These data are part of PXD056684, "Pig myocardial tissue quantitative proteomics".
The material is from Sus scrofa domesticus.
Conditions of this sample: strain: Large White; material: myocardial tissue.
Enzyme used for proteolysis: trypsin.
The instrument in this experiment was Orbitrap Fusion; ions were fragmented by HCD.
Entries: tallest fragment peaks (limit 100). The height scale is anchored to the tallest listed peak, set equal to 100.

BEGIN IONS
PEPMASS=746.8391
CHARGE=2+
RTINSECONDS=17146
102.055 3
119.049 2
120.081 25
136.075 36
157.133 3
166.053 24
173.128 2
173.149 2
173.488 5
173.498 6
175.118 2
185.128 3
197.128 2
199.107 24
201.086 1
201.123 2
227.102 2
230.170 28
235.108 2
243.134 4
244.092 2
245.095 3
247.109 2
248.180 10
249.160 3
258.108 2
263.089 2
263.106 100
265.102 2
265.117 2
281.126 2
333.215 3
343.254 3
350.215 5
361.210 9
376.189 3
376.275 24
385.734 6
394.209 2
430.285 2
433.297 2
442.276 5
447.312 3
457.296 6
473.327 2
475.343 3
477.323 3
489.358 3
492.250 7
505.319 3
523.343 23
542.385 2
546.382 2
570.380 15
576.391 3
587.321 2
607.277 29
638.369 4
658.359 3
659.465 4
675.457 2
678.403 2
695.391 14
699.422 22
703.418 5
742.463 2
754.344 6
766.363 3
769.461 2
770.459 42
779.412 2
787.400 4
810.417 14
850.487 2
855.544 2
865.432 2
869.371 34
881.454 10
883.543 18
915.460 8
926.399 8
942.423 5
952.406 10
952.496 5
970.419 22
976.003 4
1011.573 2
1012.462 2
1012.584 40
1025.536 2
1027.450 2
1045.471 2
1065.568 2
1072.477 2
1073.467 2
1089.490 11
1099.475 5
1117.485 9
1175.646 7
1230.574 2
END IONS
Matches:
1. [+229.1629]-MMDFDTFLPM[+15.9949]	98%
Molecular formula: C64[13C]4H102N11[15N]O19S3 | Precursor mass error: -1.0 ppm | Explained intensity: 44% | Observed mass: 1491.664 Da | Cleavage: one end was not made by the enzyme
Peak assignments: 102.06: y1-64 | 120.08: immonium F | 166.05: y1 | 199.11: y2-64 | 230.17: tag ion | 245.10: y2-18 | 263.11: y2 | 333.22: a1 | 361.21: b1 | 376.19: y3 | 492.25: b2 | 607.28: b3 | 754.34: b4 | 869.37: b5 | 942.42: a6 | 952.41: b6-18 | 970.42: b6 | 1089.49: a7 | 1099.48: b7-18 | 1117.49: b7 | 1230.57: b8